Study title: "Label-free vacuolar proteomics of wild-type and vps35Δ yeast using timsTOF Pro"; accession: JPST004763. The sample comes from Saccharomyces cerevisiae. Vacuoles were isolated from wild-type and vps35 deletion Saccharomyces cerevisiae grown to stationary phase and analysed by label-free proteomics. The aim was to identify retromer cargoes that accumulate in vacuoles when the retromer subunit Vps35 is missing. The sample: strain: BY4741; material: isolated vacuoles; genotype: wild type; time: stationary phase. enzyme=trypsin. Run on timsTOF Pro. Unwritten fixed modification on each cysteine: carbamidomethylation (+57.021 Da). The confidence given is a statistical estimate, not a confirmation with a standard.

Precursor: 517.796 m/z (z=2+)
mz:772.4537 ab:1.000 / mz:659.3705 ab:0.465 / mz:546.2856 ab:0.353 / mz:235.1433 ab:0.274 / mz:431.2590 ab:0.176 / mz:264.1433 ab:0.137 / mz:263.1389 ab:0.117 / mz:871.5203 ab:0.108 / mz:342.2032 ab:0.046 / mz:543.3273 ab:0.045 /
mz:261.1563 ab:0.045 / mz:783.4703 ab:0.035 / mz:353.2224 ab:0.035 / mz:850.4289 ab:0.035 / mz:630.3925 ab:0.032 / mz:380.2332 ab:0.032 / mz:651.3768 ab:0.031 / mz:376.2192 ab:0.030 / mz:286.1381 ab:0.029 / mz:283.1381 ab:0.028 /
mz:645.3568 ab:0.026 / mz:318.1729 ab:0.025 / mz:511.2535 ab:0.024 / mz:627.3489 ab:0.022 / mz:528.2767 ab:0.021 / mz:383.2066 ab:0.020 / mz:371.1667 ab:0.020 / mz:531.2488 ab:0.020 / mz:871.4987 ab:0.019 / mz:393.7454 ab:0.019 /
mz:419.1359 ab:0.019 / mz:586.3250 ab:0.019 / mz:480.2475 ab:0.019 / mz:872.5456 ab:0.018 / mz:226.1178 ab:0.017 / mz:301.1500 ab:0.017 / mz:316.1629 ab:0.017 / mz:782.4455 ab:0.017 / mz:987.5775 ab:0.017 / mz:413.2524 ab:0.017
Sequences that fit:
1. YVLLDLGNK [99%]
Elemental formula: C48H79N11O14; Theoretical neutral mass: 1033.5808 Da; Share of listed intensity explained: 79%; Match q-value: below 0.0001; Organism: Saccharomyces cerevisiae; Observed mass: 1033.577 Da; Order taken from the database: N8-K9
Ions assigned:
- a2, 235.1433
- y2, 261.1563
- b2, 263.1389
- internal-DLG, 286.1381
- y3-NH3, 301.1500
- y3, 318.1729
- internal-LLD, 342.2032
- b3, 376.2192
- y4, 431.2590
- y5-H2O, 528.2767
- y5, 546.2856
- b5-H2O, 586.3250
- y6, 659.3705
- y7, 772.4537
- y8, 871.5203